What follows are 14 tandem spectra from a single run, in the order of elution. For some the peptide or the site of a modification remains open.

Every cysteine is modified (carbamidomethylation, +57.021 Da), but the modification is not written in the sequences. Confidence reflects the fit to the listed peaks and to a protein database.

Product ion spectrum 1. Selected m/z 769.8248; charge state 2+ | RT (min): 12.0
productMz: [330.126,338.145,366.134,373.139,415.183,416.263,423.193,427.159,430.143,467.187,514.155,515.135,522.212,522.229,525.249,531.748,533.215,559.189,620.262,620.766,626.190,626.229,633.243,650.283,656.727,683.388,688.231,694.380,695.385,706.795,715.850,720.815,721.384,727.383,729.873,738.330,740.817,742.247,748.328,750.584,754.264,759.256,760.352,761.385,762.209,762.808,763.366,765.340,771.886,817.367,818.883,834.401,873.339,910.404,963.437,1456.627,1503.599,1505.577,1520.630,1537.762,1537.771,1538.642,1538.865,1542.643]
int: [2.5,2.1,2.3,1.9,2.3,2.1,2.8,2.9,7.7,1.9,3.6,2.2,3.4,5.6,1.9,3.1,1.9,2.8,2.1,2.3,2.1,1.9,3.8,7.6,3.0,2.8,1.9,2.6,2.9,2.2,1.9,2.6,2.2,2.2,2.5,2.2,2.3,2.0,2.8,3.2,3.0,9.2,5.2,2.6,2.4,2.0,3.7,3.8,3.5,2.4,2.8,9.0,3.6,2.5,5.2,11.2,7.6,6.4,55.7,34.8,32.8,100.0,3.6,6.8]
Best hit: QGNM[+15.9949]EEALQDMEK
Chance of being right: 0.90
Theoretical neutral mass: 1537.6389 Da
Share of listed intensity explained: 38%
Precursor neutral mass: 1537.635 Da
Peak annotations: 430.143 is b4-NH3+, 522.229 is y4+, 559.189 is b5-NH3+, 620.262 is y10++, 620.766 is y10++ isotope, 633.243 is y5-NH3+, 650.283 is y5+, 688.231 is b6-NH3+, 759.256 is b7-NH3+, 763.366 is y6+, 817.367 is y7-NH3+, 834.401 is y7+, 963.437 is y8+, 1538.642 is prec+

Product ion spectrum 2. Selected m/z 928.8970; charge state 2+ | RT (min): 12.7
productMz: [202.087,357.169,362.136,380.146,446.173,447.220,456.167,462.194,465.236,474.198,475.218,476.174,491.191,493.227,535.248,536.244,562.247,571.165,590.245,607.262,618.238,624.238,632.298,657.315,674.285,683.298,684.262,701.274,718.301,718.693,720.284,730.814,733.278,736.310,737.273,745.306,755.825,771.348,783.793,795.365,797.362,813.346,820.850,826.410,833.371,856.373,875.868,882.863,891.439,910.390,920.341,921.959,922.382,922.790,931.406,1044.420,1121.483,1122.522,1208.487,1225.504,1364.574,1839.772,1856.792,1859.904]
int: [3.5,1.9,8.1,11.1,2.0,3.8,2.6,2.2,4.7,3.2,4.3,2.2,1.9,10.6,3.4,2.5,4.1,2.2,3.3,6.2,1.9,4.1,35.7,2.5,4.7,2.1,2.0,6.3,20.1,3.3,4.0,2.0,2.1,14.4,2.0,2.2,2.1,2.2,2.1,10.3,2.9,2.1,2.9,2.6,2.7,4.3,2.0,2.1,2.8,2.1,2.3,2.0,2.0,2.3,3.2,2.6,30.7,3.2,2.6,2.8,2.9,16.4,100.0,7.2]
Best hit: ESYLNEPNDYPSADSR
Chance of being right: 0.99
Theoretical neutral mass: 1855.7861 Da
Share of listed intensity explained: 69%
Precursor neutral mass: 1855.779 Da
Peak annotations: 362.136 is b3-H2O+, 380.146 is b3+, 465.236 is a4+, 475.218 is b4-H2O+, 493.227 is b4+, 535.248 is y5+, 590.245 is b5-NH3+, 607.262 is b5+, 632.298 is y6+, 674.285 is y12-NH3++, 718.301 is b6-H2O+, 730.814 is y13-NH3++, 736.310 is b6+, 795.365 is y7+, 820.850 is y14++, 833.371 is b7+, 910.390 is y8+, 1044.420 is b9-H2O+, 1121.483 is y10+, 1208.487 is b10-NH3+, 1225.504 is b10+, 1364.574 is y12+, 1856.792 is prec+

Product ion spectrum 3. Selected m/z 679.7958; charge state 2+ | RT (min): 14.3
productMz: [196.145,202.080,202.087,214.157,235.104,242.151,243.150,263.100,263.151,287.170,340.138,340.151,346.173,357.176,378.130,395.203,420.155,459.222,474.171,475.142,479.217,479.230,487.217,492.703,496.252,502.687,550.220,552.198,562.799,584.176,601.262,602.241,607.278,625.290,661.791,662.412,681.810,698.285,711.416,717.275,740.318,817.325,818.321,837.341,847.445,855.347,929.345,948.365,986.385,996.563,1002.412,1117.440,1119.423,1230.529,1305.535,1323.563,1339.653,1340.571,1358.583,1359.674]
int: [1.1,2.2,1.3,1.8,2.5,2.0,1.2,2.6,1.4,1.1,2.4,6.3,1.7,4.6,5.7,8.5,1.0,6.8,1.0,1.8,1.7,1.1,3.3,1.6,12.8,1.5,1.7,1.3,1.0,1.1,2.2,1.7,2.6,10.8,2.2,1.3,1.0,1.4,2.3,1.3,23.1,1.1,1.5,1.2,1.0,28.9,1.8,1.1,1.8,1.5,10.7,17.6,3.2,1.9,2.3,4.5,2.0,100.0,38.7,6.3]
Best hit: QLDFDDETGYR
Chance of being right: 0.99
Theoretical neutral mass: 1357.5786 Da
Share of listed intensity explained: 53%
Precursor neutral mass: 1357.577 Da
Peak annotations: 214.157 is a2+, 242.151 is b2+, 263.100 is internal DF, 340.151 is b3-NH3+, 357.176 is b3+, 378.130 is internal DFD, 395.203 is y3+, 479.230 is y4-NH3+, 487.217 is b4-NH3+, 492.703 is y8-H2O++, 496.252 is y4+, 550.220 is y9-H2O++, 601.262 is b5-H2O+, 602.241 is b5-NH3+, 607.278 is y5-H2O+, 625.290 is y5+, 717.275 is b6-NH3+, 740.318 is y6+, 837.341 is y7-H2O+, 855.347 is y7+, 1002.412 is y8+, 1117.440 is y9+, 1230.529 is y10+, 1358.583 is prec+

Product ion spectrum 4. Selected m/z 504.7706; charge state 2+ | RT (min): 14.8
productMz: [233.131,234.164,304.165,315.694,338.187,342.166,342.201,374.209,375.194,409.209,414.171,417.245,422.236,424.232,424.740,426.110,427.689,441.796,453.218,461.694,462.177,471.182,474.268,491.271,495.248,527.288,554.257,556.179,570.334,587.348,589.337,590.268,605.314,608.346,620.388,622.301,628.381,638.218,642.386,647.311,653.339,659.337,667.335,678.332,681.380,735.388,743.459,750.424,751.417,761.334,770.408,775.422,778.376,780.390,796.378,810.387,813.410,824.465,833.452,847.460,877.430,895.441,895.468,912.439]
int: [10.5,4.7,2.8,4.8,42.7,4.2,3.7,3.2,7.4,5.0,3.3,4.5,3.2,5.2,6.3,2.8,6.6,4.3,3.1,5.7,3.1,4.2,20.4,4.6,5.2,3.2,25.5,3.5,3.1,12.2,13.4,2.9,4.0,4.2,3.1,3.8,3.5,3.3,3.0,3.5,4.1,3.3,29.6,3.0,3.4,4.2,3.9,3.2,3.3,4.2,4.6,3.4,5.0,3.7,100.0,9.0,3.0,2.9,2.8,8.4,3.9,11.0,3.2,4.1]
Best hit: LVELTDYR
Chance of being right: 0.99
Theoretical neutral mass: 1007.5288 Da
Share of listed intensity explained: 47%
Precursor neutral mass: 1007.527 Da
Peak annotations: 338.187 is y2+, 342.201 is b3+, 453.218 is y3+, 554.257 is y4+, 653.339 is b6-H2O+, 667.335 is y5+, 778.376 is y6-H2O+, 796.378 is y6+, 877.430 is y7-H2O+, 895.441 is y7+

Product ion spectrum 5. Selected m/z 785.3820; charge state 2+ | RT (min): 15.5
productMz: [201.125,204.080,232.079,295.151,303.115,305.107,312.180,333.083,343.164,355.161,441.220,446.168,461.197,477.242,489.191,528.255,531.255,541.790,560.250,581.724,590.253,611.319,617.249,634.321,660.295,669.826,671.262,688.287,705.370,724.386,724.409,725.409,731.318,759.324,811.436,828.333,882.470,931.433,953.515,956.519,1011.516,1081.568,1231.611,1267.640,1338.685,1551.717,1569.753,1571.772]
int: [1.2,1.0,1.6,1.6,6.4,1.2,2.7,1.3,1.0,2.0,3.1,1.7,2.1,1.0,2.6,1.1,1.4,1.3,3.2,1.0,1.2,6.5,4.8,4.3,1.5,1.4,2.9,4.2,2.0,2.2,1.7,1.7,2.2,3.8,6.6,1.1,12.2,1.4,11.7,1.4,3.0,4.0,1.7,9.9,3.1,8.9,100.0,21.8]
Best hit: CAAWQAASLGIEHR
Chance of being right: 0.99
Theoretical neutral mass: 1568.7518 Da
Share of listed intensity explained: 76%
Precursor neutral mass: 1568.749 Da
Peak annotations: 204.080 is a2+, 232.079 is b2+, 295.151 is y2-NH3+, 303.115 is b3+, 312.180 is y2+, 441.220 is y3+, 461.197 is a4+, 489.191 is b4+, 611.319 is y5+, 617.249 is b5+, 634.321 is y11++, 660.295 is a6+, 671.262 is b6-NH3+, 688.287 is b6+, 705.370 is y13++, 724.409 is y6+, 759.324 is b7+, 811.436 is y7+, 828.333 is b8-H2O+, 882.470 is y8+, 953.515 is y9+, 1081.568 is y10+, 1267.640 is y11+, 1338.685 is y12+, 1569.753 is prec+

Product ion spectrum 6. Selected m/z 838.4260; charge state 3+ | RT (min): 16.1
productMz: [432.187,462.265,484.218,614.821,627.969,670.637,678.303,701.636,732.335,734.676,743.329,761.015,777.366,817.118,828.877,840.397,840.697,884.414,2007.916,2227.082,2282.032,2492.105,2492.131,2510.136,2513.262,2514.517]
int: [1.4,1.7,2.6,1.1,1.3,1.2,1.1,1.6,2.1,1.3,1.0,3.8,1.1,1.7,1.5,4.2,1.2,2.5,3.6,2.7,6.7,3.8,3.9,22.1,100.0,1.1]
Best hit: MGKDPITCRPADLIKPGMEDLR
Chance of being right: 0.60
Could also be: anything else (0.40)
Precursor neutral mass: 2512.256 Da
Peak annotations: 432.187 is b4+, 2513.262 is prec+

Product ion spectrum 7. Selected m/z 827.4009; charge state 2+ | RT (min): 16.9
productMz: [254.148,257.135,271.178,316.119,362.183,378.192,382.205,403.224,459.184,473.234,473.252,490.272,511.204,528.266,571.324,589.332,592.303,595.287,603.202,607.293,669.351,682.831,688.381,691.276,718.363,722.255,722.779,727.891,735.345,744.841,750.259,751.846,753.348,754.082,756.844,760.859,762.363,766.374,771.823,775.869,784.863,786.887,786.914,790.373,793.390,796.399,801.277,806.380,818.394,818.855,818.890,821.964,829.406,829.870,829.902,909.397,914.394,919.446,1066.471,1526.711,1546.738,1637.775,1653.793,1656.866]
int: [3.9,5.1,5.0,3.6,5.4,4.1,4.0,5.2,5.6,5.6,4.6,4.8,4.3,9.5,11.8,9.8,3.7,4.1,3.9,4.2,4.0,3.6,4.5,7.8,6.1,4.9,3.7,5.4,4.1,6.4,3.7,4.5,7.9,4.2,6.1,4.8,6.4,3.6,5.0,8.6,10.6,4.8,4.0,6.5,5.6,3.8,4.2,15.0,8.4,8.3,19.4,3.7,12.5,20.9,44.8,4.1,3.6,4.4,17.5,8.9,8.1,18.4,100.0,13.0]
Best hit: ALGTFVM[+15.9949]GAGLM[+15.9949]DPNK
Chance of being right: 0.90
Theoretical neutral mass: 1652.7902 Da
Share of listed intensity explained: 33%
Precursor neutral mass: 1652.787 Da
Peak annotations: 473.234 is y4+, 490.272 is b5+, 571.324 is b6-H2O+, 589.332 is b6+, 669.351 is y6-CH4SO+, 718.363 is b7-H2O+, 735.345 is y14++, 790.373 is y7+, 793.390 is b8+, 818.394 is prec-H2O++, 818.890 is prec-NH3++, 1653.793 is prec+

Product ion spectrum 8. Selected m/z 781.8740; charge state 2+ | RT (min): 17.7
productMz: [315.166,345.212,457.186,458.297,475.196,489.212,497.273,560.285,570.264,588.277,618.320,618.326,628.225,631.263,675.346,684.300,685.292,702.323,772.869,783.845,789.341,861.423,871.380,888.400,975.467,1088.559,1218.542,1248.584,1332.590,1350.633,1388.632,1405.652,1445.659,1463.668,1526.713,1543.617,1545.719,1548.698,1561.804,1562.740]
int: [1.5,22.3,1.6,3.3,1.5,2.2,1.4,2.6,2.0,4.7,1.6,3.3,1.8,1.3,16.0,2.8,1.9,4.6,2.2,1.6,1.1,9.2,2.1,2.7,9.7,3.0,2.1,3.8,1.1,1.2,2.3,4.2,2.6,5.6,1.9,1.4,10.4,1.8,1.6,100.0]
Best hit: VGGTCLNWGCIPTK
Chance of being right: 0.99
Theoretical neutral mass: 1561.7381 Da
Share of listed intensity explained: 86%
Precursor neutral mass: 1561.733 Da
Peak annotations: 315.166 is b4+, 345.212 is y3+, 457.186 is b5-H2O+, 458.297 is y4+, 475.196 is b5+, 489.212 is internal TCLN, 560.285 is a6+, 570.264 is b6-H2O+, 588.277 is b6+, 618.326 is y5+, 675.346 is y6+, 685.292 is b7-NH3+, 702.323 is b7+, 772.869 is prec-H2O++, 861.423 is y7+, 871.380 is b8-NH3+, 888.400 is b8+, 975.467 is y8+, 1088.559 is y9+, 1218.542 is b11+, 1248.584 is y10+, 1332.590 is y11-NH3+, 1388.632 is y12-H2O+, 1445.659 is y13-H2O+, 1463.668 is y13+, 1562.740 is prec+

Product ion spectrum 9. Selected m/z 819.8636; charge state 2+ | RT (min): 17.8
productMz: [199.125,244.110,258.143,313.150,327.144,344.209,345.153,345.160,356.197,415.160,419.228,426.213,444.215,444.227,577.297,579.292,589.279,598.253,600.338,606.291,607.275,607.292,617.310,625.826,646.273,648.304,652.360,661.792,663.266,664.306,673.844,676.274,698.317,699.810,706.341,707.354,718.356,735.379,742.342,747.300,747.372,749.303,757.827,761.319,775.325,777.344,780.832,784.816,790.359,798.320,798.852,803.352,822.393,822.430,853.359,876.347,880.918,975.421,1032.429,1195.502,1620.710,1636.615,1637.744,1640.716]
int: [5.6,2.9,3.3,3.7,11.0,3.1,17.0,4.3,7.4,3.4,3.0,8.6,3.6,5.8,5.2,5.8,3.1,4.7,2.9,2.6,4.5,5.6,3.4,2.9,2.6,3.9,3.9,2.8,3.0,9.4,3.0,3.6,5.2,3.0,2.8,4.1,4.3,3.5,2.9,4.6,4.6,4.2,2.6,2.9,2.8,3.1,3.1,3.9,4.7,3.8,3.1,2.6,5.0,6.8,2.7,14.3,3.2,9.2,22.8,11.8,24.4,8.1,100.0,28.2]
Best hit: GWTVYGVEPNDDMR
Chance of being right: 0.99
Theoretical neutral mass: 1637.7144 Da
Share of listed intensity explained: 31%
Precursor neutral mass: 1637.713 Da
Peak annotations: 244.110 is b2+, 327.144 is b3-H2O+, 345.153 is b3+, 419.228 is internal VYGV, 426.213 is b4-H2O+, 444.227 is b4+, 579.292 is a5+, 589.279 is b5-H2O+, 598.253 is y10++, 607.292 is b5+, 664.306 is b6+, 698.317 is y12++, 747.300 is y6+, 876.347 is y7+, 975.421 is y8+, 1032.429 is y9+, 1195.502 is y10+

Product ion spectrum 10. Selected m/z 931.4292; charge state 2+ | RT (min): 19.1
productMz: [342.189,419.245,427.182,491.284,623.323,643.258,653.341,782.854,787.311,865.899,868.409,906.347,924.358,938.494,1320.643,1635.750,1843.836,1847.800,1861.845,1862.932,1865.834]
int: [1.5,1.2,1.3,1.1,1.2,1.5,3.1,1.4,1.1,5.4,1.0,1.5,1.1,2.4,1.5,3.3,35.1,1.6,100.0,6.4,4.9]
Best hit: EPAEDTSGHWVYAMLR
Chance of being right: 0.90
Theoretical neutral mass: 1860.8465 Da
Share of listed intensity explained: 67%
Precursor neutral mass: 1860.844 Da
Peak annotations: 419.245 is y3+, 427.182 is b4+, 643.258 is b6+, 653.341 is y5+, 782.854 is y13++, 787.311 is b8+, 906.347 is b9-H2O+, 924.358 is b9+, 938.494 is y7+, 1320.643 is y11+, 1635.750 is y14+, 1861.845 is prec+

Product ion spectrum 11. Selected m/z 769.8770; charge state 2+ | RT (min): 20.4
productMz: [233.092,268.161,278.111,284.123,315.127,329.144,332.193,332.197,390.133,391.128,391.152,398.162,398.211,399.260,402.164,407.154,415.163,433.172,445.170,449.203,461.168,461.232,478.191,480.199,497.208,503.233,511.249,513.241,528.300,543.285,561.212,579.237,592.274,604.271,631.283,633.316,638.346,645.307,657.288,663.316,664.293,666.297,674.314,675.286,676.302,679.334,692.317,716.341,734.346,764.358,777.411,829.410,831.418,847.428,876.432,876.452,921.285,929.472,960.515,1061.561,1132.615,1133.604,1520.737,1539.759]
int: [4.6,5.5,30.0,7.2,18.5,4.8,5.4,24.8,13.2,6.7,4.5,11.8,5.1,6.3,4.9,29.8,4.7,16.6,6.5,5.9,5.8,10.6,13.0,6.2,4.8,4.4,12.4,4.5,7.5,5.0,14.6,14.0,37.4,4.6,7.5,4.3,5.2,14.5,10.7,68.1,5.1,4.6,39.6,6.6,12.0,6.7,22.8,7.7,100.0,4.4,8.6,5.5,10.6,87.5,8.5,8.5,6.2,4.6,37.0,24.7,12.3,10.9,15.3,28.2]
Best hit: YNEATLLAAMEGAGK
Chance of being right: 0.99
Theoretical neutral mass: 1537.7446 Da
Share of listed intensity explained: 66%
Precursor neutral mass: 1537.739 Da
Peak annotations: 278.111 is b2+, 315.127 is internal NEA, 332.193 is y4+, 390.133 is b3-NH3+, 399.260 is internal ATLL, 407.154 is b3+, 461.168 is b4-NH3+, 461.232 is y5+, 478.191 is b4+, 579.237 is b5+, 592.274 is y6+, 645.307 is y7-H2O+, 663.316 is y7+, 674.314 is b6-H2O+, 675.286 is b6-NH3+, 679.334 is y14-H2O++, 692.317 is b6+, 716.341 is y8-H2O+, 734.346 is y8+, 829.410 is y9-H2O+, 847.428 is y9+, 876.452 is b8+, 929.472 is b9-H2O+, 960.515 is y10+, 1061.561 is y11+, 1132.615 is y12+

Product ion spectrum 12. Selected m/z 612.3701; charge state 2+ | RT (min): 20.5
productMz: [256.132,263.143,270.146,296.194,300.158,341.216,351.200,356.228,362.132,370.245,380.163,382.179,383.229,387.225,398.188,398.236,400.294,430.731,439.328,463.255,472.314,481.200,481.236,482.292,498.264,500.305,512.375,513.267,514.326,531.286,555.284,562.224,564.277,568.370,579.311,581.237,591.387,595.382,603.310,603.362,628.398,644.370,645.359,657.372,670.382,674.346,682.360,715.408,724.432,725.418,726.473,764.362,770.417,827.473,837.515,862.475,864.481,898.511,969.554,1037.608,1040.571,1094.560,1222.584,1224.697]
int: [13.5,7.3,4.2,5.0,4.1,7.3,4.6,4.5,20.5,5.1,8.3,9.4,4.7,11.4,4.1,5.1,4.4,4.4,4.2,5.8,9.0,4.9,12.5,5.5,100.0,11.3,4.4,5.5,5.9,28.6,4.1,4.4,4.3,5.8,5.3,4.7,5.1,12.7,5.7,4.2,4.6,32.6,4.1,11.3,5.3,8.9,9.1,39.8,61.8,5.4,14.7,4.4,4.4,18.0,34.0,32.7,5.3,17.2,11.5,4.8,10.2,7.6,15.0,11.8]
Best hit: VSSILLLPPER
Chance of being right: 0.90
Theoretical neutral mass: 1222.7285 Da
Share of listed intensity explained: 37%
Precursor neutral mass: 1222.726 Da
Peak annotations: 387.225 is b4+, 472.314 is a5+, 481.236 is y4-NH3+, 482.292 is b5-H2O+, 498.264 is y4+, 500.305 is b5+, 595.382 is b6-H2O+, 603.362 is prec-H2O++, 724.432 is y6+, 726.473 is b7+, 837.515 is y7+
Likely co-fragmented peptide: LAAAAGLPNWIK, 2+, precursor 612.86. Ions: 398.236 is b5+, 657.372 is y5+, 827.473 is y7+, 898.511 is y8+

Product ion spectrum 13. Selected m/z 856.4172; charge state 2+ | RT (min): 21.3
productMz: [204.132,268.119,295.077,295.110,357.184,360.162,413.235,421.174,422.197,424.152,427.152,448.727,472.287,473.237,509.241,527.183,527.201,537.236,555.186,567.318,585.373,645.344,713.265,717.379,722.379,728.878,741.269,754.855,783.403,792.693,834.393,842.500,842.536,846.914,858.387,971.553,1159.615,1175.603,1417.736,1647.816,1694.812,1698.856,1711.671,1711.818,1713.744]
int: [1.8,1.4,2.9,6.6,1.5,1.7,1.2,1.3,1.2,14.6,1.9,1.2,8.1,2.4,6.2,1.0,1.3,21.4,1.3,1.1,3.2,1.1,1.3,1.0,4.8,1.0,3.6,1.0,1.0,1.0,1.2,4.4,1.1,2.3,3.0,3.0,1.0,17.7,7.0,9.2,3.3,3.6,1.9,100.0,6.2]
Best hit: M[+15.9949]M[+15.9949]PYWEGTVLPSLR
Chance of being right: 0.80
Could also be: M[+15.9949]FEIPDIQLNQYGK (0.05); anything else (0.15)
Another sequence also explains some of the peaks.
Precursor neutral mass: 1710.820 Da
Peak annotations under the best match: 295.077 is b2+, 472.287 is y4+, 527.201 is a4+, 555.186 is b4+, 585.373 is y5+, 741.269 is b5+, 842.500 is y8+, 971.553 is y9+, 1417.736 is y12+, 1711.818 is prec+

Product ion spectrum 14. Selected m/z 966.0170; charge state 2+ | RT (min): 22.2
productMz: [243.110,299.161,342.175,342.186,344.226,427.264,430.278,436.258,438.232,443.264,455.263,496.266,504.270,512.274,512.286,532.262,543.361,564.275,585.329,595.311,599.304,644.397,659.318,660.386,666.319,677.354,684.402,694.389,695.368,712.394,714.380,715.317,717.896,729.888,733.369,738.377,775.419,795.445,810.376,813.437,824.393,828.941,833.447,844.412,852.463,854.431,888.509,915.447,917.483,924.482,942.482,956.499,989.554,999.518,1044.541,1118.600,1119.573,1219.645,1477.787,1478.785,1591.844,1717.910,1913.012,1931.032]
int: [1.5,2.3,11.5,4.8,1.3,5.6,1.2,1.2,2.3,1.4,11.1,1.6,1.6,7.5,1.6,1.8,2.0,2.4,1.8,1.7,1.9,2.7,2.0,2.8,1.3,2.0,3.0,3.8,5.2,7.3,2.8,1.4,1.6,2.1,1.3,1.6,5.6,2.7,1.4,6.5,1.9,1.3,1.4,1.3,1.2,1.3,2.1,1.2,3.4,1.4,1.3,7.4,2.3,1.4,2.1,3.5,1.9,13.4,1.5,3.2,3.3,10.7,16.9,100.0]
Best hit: VNQIGSLTETLDTVELAK
Chance of being right: 0.99
Theoretical neutral mass: 1930.0259 Da
Share of listed intensity explained: 67%
Precursor neutral mass: 1930.019 Da
Peak annotations: 342.175 is b3+, 427.264 is a4+, 438.232 is b4-NH3+, 455.263 is b4+, 512.286 is b5+, 599.304 is b6+, 660.386 is y6+, 684.402 is a7+, 694.389 is b7-H2O+, 695.368 is b7-NH3+, 712.394 is b7+, 729.888 is y14-H2O++, 775.419 is y7+, 795.445 is y15++, 813.437 is b8+, 888.509 is y8+, 924.482 is b9-H2O+, 942.482 is b9+, 989.554 is y9+, 1118.600 is y10+, 1219.645 is y11+, 1717.910 is y16+, 1931.032 is prec+

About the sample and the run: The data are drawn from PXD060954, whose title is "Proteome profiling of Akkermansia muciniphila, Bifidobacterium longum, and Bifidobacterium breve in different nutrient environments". This sample is of Akkermansia muciniphila ATCC BAA-835 origin. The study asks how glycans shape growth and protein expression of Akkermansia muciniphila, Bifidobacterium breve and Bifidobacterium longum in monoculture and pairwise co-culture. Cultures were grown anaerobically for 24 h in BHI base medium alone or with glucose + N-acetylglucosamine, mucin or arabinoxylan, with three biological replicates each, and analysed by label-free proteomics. Cell pellets lysed in 8 M urea, reduced, FASP alkylation and trypsin digestion, C18 ZipTip desalting; nanoElute C18 (25 cm Aurora) separation on a timsTOF Pro in positive DDA-PASEF mode; spectral counting (NSAF) quantification. Sample conditions: strain: ATCC BAA-835; treatment: monoculture; medium: BHI base medium; material: cell pellet; time: 24 h. The digest was prepared with trypsin. Note that the instrument was timsTOF Pro.